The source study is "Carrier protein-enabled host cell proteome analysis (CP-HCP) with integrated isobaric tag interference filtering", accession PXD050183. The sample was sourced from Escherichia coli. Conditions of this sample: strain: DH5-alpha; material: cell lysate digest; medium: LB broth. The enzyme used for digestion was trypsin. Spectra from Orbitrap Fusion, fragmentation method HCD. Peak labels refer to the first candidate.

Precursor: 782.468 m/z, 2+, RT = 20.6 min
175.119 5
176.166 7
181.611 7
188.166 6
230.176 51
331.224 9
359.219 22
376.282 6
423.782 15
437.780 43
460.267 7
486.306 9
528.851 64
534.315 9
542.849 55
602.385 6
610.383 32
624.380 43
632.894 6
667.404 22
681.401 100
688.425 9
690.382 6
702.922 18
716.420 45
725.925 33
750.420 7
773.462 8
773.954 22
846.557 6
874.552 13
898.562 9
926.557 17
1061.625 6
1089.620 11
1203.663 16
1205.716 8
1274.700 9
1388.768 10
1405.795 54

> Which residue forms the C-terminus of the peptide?
Leucine or isoleucine, written L/I.

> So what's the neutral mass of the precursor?
The expression (m/z − 1.00728) × 2 evaluates to 1562.921 Da.

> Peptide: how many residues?
Peptide length = 10 residues.

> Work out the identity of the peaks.
* 690.382 = y6
* 1205.716 = y9 +TGK(tmt)
* 359.219 = b1 +(tmt)-E
* 460.267 = b2 +T
* 874.552 = b4 +GK(tmt)
* 486.306 = b5++ +P
* 542.849 = b6++ +I
* 624.380 = b7++ +Y
* 681.401 = b8++ +N
* 331.224 = a1
* 846.557 = a4
* 773.462 = prec-H2O++
* 773.954 = prec-NH3++

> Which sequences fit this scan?
(tmt)-ETGK(tmt)PIYNAI
Match confidence: almost certain

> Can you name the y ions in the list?
y6 and y9.